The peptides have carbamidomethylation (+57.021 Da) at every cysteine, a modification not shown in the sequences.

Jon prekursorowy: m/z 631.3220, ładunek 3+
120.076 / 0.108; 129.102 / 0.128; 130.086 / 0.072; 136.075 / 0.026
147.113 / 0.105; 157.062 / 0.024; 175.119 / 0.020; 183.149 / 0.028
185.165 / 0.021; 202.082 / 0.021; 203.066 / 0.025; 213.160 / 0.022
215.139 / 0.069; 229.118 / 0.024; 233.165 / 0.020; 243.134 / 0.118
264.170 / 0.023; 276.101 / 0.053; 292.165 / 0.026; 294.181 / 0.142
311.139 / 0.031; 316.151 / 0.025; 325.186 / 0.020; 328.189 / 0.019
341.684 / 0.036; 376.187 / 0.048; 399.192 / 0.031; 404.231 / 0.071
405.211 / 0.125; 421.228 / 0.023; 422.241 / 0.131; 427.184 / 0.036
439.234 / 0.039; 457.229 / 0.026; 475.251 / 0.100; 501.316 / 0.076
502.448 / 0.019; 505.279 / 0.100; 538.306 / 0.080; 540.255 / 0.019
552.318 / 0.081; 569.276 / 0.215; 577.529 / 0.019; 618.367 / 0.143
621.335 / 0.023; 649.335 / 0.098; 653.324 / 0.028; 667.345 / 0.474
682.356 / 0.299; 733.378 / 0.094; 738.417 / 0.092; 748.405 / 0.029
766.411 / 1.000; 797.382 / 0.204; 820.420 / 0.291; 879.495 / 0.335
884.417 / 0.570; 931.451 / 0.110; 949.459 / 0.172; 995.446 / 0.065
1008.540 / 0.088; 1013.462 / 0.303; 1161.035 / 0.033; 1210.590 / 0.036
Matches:
1. KYFLDVLESDLM(ox)QFK (prob. 99%)
Mods: oxidation on M12; Cleavages seen: 13 of 14; Protein match: Merozoite surface protein 1 (MSP1, Q8I0U8); Residues: 1385-1399; Protein's organism: Plasmodium falciparum; Measured neutral mass: 1890.944 Da
Marked peaks: y1-H2O (129.102), y1-NH3 (130.086), imm Y (136.075), y1 (147.113), int VL-CO (185.165), int SD (203.066), int VL (213.160), int LE-CO (215.139), int LD (229.118), int LE (243.134), a2 (264.170), int M(ox)Q (276.101), b2 (292.165), y2 (294.181), int YF (311.139), int SDL (316.151), int LDV (328.189), y5++ (341.684), int FLD (376.187), y6++ (399.192), y3-H2O (404.231), y3-NH3 (405.211), b3-H2O (421.228), y3 (422.241), b3 (439.234), int DVLE (457.229), y4-CH4SO (505.279), b4 (552.318), y4 (569.276), b5-H2O (649.335), b5 (667.345), y5 (682.356), a6 (738.417), b6-H2O (748.405), b6 (766.411), y6 (797.382), y7-CH4SO (820.420), b7 (879.495), y7 (884.417), y8-CH4SO (949.459), y8-H2O (995.446), b8 (1008.540), y8 (1013.462), b10 (1210.590)

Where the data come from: The sample comes from Plasmodium falciparum 3D7. The sample: strain: 3D7; material: schizont-stage parasites (saponin-lysed infected erythrocytes); treatment: vehicle (DMSO); time: 11 hours labelling, 34 to 45 hours post-invasion; medium: RPMI 1640 with Albumax II; extract: YnMyr-labelled proteins, neutravidin enriched. Protein digestion was performed with trypsin. Instrument: Q Exactive.